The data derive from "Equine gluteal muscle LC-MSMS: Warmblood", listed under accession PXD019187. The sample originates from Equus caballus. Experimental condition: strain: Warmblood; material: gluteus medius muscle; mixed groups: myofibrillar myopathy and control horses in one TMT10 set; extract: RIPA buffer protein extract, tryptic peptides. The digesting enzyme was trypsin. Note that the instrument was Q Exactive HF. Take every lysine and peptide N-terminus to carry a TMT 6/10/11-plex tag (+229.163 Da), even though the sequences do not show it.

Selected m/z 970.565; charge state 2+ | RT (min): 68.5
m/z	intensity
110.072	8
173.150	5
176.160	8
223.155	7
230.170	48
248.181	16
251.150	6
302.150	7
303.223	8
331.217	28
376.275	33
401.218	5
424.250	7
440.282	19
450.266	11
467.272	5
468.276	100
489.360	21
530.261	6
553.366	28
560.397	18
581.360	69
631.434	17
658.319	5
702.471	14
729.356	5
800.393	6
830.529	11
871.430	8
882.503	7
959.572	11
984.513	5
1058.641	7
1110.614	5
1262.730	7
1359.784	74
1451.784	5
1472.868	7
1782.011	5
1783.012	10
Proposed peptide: THLPGFVEQAAALK [0.99]
PTMs: only the fixed ones; Formula: C84[13C]8H148N20[15N]2O23; Theoretical neutral mass: 1939.1297 Da; Share of listed intensity explained: 88%; Neutral mass: 1939.115 Da; Stretches of unproven order: G5-F6
Peak labels: immonium H (110.072), int. HL-CO (223.155), tag ion (230.170), int. HL (251.150), int. PGF (302.150), a1 (303.223), b1 (331.217), y1 (376.275), int. PGFV (401.218), a2 (440.282), b2-H2O (450.266), b2 (468.276), y2 (489.360), int. PGFVE (530.261), a3 (553.366), y3 (560.397), b3 (581.360), y4 (631.434), int. PGFVEQ (658.319), y5 (702.471), y6 (830.529), b6 (882.503), y7 (959.572), y8 (1058.641), b8 (1110.614), y10 (1262.730), y11 (1359.784), b12 (1451.784), y12 (1472.868)